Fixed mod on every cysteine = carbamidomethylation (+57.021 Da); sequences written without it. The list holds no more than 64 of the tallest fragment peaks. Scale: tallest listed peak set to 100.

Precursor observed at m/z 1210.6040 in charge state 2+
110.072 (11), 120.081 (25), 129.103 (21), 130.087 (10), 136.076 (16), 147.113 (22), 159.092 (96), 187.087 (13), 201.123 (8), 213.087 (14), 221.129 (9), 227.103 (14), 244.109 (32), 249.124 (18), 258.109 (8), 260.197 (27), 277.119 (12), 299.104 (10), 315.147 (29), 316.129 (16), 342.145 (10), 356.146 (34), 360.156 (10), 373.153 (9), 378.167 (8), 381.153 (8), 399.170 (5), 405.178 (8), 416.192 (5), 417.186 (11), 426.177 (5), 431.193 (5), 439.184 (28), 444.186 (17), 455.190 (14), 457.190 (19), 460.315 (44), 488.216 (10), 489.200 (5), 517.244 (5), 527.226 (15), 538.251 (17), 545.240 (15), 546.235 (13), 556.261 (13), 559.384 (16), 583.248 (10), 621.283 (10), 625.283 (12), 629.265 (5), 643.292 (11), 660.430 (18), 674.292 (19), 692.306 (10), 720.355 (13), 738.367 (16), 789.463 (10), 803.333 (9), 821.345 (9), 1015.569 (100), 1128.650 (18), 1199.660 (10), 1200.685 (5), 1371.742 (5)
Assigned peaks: 147.11: y1; 260.20: y2; 460.32: y4; 559.38: y5; 660.43: y6; 789.46: y7; 1015.57: y9; 1128.65: y10; 315.15: b3; 444.19: b4; 545.24: b5; 692.31: b6; 821.35: b7; 129.10: y1-H2O; 130.09: y1-NH3; 426.18: b4-H2O; 527.23: b5-H2O; 674.29: b6-H2O; 803.33: b7-H2O; 416.19: a4; 517.24: a5; 201.12: internal TV; 221.13: internal TF-CO; 227.10: internal PE; 244.11: internal GW; 249.12: internal TF; 258.11: internal EQ; 277.12: internal FE; 316.13: internal WE; 356.15: internal PEE; 360.16: internal ETF-H2O; 373.15: internal GWE; 378.17: internal ETF; 405.18: internal FEQ; 457.19: internal PEET; 556.26: internal PEETV; 643.29: internal PEETVS; 120.08: imm F; 159.09: imm W
Best candidate: AGWETFEQTGNALPEETVSILK (0.99)
Modified residues: none
Formula: C108H166N26O37
Monoisotopic mass: 2419.1907 Da
Explained intensity: 74%
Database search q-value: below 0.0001
Protein's organism: Neurospora crassa
Neutral mass: 2419.193 Da

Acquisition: Source organism: Neurospora crassa. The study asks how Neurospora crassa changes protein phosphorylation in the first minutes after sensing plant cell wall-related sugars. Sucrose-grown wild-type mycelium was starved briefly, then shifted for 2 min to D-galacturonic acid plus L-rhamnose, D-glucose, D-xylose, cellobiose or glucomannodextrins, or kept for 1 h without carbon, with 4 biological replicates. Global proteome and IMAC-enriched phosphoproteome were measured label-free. Recorded for this sample: strain: FGSC 2489; genotype: wild type; medium: Vogel's salts, pre-grown on 2% sucrose; treatment: D-xylose; dose: 2 mM; time: 2 minute. Protein cleavage by trypsin. Acquisition instrument: Q Exactive.